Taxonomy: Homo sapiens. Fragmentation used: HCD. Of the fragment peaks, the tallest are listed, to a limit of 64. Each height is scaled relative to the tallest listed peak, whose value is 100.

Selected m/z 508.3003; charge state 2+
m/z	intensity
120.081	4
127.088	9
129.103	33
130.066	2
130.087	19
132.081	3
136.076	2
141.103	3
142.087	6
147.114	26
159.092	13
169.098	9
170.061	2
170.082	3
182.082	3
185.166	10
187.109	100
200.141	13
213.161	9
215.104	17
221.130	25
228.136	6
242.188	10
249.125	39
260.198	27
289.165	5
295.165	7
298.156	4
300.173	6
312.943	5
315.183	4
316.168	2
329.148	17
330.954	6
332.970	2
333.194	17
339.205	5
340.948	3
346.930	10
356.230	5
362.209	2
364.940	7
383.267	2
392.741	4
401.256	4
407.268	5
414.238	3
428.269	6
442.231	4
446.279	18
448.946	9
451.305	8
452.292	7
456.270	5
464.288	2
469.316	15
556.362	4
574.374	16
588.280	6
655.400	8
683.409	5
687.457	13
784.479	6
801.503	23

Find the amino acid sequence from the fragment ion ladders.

Precursor record: m/z 508.3003 | charge 2+ | neutral mass 1014.586 Da.

y series, C-terminal end first, starting from the mass of water plus a proton (19.018):
y1 147.114: +128.096 = K
y2 333.194: +186.080 = W
y3 446.279: +113.085 = L/I
y4 574.374: +128.095 = K
y5 687.457: +113.083 = L/I
y6 801.503: +114.046 = N
From the final y ion to the whole peptide (MH+): 214.09 = maybe D + V; order not shown

Series: b; read from: N-terminus; start: a proton (1.007):
b2 215.104: +214.097 = maybe D + V; order not shown
b3 329.148: +114.044 = N
b4 442.231: +113.083 = L/I
b6 683.409: +241.178 = maybe K + L/I; order not shown
Final b -> MH+ less water: 314.17 = maybe K + W; order not shown

Combined: (214.097 Da)NLKLWK. These steps give only the mass of each gap. Any L could be I.

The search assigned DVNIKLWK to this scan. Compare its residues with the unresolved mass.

DV accounts for the 214.097 gap (calc. 214.095).
Its calculated mass is 1014.586 Da, and the precursor gives 1014.586.

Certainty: secure
What each peak is:
- y1-18, 129.103
- y1-17, 130.087
- y1, 147.114
- immonium W, 159.092
- a2, 187.109
- int NI-28, 200.141
- b2, 215.104
- int NI, 228.136
- int IK, 242.188
- int LW, 300.173
- y2-18, 315.183
- y2-17, 316.168
- b3, 329.148
- y2, 333.194
- int NIK, 356.230
- y6-17^2, 392.741
- y6^2, 401.256
- a4, 414.238
- y3-18, 428.269
- b4, 442.231
- y3, 446.279
- int NIKL, 469.316
- y4-18, 556.362
- y4, 574.374
- b6, 683.409
- y5, 687.457
- y6-17, 784.479
- y6, 801.503